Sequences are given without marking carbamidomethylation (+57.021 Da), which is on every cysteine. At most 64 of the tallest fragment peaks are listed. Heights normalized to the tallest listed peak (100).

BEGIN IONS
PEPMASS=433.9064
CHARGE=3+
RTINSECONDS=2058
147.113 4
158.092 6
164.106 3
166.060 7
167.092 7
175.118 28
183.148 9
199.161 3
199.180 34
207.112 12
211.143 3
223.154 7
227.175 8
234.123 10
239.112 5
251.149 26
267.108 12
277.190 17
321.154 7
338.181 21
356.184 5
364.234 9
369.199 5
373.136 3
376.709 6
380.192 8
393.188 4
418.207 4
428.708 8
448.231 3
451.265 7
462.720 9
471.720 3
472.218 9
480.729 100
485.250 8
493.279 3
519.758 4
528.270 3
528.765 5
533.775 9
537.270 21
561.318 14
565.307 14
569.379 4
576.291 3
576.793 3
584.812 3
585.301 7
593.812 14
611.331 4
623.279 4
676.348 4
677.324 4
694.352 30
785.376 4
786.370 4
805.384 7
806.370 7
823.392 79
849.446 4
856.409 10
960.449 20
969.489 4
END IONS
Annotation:
* 175.118 = y1+ +R
* 338.181 = y2+ +Y
* 451.265 = y3+ +I
* 565.307 = y4+ +N
* 694.352 = y5+ +E
* 823.392 = y6+ +E
* 960.449 = y7+ +H
* 480.729 = y7++
* 537.270 = y8++ +L
* 593.812 = y9++ +L
* 227.175 = b2+ +IL
* 849.446 = b7+
* 158.092 = y1-NH3+
* 321.154 = y2-NH3+
* 677.324 = y5-NH3+
* 805.384 = y6-H2O+
* 806.370 = y6-NH3+
* 471.720 = y7-H2O++
* 472.218 = y7-NH3++
* 528.270 = y8-H2O++
* 584.812 = y9-H2O++
* 585.301 = y9-NH3++
* 199.180 = a2+
* 223.154 = int(LH-CO)
* 239.112 = int(HE-CO)
* 251.149 = int(LH)
* 267.108 = int(HE)
* 364.234 = int(LLH)
* 373.136 = int(EEN)
* 380.192 = int(LHE)
* 493.279 = int(LLHE)
Likeliest peptide: ILLHEENIYR (99%)
Modified residues: none
Error: -0.7 ppm
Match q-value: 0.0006
Neutral mass: 1298.697 Da
Stretches of unproven order: none

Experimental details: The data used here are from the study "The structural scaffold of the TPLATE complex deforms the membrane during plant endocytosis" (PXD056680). The origin of the sample is Arabidopsis thaliana. Proteolysis: trypsin.